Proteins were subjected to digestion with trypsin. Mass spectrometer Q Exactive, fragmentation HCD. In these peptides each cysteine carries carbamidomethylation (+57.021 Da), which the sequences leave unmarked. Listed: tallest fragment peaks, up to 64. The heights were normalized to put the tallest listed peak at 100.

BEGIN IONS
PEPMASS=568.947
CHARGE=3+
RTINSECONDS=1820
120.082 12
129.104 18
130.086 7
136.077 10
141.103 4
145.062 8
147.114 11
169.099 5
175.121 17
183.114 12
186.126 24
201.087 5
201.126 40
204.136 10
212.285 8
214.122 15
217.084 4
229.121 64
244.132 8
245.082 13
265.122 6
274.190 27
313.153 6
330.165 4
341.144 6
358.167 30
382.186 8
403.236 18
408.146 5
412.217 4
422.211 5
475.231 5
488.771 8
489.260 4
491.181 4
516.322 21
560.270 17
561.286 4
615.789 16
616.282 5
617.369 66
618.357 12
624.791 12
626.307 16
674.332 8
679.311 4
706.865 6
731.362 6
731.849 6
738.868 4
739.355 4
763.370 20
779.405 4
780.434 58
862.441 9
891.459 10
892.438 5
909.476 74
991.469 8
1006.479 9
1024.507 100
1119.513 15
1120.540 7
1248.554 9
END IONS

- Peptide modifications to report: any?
  No, none.

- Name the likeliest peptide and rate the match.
  SGVNVEGAEVHGFSMGK (99%)

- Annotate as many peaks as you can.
  imm. F = 120.082, y1-H2O = 129.104, y1-NH3 = 130.086, b2 = 145.062, y1 = 147.114, y2-H2O = 186.126, y2 = 204.136, b3 = 244.132, b4-NH3 = 341.144, b4 = 358.167, y7 2+ = 382.186, y4 = 422.211, y11 2+ = 560.270, y12-H2O 2+ = 615.789, y12-NH3 2+ = 616.282, y12 2+ = 624.791, y6 = 626.307, y13 2+ = 674.332, y14 2+ = 731.362, y7 = 763.370, y8 = 862.441, y9 = 991.469, y11 = 1119.513, y12 = 1248.554

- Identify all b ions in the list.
  b2, b3 and b4.

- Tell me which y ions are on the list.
  y1, y2, y4, y6, y7, y8, y9, y11, y12, y13 and y14.